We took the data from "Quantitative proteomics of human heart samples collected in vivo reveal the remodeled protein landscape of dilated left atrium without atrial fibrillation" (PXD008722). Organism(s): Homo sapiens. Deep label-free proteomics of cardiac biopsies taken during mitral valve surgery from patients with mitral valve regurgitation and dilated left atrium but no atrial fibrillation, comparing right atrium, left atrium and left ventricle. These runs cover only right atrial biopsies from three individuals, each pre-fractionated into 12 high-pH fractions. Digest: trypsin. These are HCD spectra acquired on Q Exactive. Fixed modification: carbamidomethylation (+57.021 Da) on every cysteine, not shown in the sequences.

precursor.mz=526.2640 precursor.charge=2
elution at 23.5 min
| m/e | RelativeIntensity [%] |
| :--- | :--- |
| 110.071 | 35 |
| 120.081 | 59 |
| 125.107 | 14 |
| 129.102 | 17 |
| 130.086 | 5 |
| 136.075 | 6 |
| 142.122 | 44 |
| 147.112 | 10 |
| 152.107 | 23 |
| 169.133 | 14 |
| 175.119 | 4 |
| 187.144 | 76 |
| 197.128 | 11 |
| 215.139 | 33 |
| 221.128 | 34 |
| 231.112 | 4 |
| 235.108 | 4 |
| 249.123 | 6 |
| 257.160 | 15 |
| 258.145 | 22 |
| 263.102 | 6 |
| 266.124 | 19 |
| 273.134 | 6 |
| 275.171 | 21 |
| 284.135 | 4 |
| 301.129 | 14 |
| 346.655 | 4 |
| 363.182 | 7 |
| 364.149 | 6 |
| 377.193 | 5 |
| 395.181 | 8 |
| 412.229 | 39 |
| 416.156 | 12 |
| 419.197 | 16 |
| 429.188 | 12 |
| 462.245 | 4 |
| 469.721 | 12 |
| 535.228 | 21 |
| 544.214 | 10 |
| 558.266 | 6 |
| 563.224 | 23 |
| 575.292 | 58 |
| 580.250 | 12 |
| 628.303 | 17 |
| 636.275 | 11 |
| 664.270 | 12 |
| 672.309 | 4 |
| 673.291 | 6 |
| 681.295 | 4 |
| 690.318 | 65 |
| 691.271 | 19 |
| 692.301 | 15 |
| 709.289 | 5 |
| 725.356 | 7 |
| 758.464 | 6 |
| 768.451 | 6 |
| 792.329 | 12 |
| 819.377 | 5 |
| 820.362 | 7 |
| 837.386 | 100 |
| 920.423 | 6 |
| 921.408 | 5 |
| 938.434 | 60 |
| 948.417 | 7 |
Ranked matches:
1. LTFDYHQK	firm
Modified residues: none
Chemical formula: C49H70N12O14
Calculated monoisotopic mass: 1050.5134 Da
Mass error: +0.0 ppm
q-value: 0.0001
Taxon: Homo sapiens
Identified fragments: 110.071 [H immonium], 120.081 [F immonium], 129.102 [y1-H2O], 130.086 [y1-NH3], 136.075 [Y immonium], 147.112 [y1], 187.144 [a2], 197.128 [b2-H2O], 215.139 [b2], 221.128 [internal TF-CO], 231.112 [internal TF-H2O], 235.108 [internal FD-CO], 249.123 [internal TF], 257.160 [y2-H2O], 258.145 [y2-NH3], 263.102 [internal FD], 266.124 [internal HQ], 273.134 [internal YH-CO], 275.171 [y2], 301.129 [internal YH], 364.149 [internal TFD], 412.229 [y3], 416.156 [internal DYH], 419.197 [y6(2+)], 429.188 [internal YHQ], 469.721 [y7(2+)], 544.214 [internal DYHQ], 558.266 [y4-NH3], 563.224 [internal FDYH], 575.292 [y4], 672.309 [y5-H2O], 673.291 [y5-NH3], 690.318 [y5], 819.377 [y6-H2O], 820.362 [y6-NH3], 837.386 [y6], 920.423 [y7-H2O], 921.408 [y7-NH3], 938.434 [y7]